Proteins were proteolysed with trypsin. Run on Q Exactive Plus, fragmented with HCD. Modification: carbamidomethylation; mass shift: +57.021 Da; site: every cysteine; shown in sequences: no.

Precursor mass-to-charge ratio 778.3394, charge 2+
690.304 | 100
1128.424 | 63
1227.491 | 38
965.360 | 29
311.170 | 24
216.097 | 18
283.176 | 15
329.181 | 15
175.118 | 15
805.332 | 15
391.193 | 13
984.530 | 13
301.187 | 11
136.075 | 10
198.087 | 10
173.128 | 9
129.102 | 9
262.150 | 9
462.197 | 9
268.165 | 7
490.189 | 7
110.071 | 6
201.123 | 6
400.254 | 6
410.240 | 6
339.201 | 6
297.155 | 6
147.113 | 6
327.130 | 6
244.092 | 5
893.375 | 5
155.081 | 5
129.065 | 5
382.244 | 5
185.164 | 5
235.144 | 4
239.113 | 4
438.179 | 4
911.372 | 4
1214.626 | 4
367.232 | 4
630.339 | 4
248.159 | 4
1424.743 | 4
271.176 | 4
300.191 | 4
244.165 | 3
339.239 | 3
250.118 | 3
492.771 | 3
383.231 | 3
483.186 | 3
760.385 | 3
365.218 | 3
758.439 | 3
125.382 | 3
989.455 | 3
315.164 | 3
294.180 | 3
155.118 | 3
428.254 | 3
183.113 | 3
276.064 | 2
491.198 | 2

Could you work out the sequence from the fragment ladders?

The precursor ion at m/z 778.3394 carries charge 2+, so its neutral mass is 1554.664 Da.

y ions, from the C-terminus, starting at water plus a proton (19.018):
y1 175.118: +156.100 = R
y2 262.150: +87.032 = S
y3 391.193: +129.043 = E
y 690.304: +299.111 = a gap, left open
y 805.332: +115.028 = D
y 965.360: +160.028 = C(+57.02)
y 1128.424: +163.064 = Y
y 1227.491: +99.067 = V
From the last y ion up to MH+: 328.18 = a gap, left open

b ions read from the N-terminal end; the starting point is a proton (1.007):
b 129.065: +128.058 = a gap, perhaps Q, or A + G
b 216.097: +87.032 = S
b 329.181: +113.084 = L/I
b 428.254: +99.073 = V

From these steps alone: <gap 128.058>SLVYCD<gap 299.111>ESR. Read L as L or I.

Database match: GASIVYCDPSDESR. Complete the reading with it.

GA weighs 128.059, for the gap of 128.058.
PSD weighs 299.112, for the gap of 299.111.
Whole peptide: calculated 1554.662 Da, measured 1554.664.

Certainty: 99%
Fragment assignments: 129.065 [b2], 136.075 [Imm-Y], 173.128 [internal SI-CO], 175.118 [y1], 183.113 [internal SI-H2O], 198.087 [b3-H2O], 201.123 [internal SI], 216.097 [b3], 262.150 [y2], 276.064 [internal CD], 300.191 [internal SIV], 301.187 [a4], 311.170 [b4-H2O], 329.181 [b4], 391.193 [y3], 400.254 [a5], 410.240 [b5-H2O], 428.254 [b5], 483.186 [y8(2+)], 690.304 [y6], 805.332 [y7], 965.360 [y8], 1128.424 [y9], 1227.491 [y10]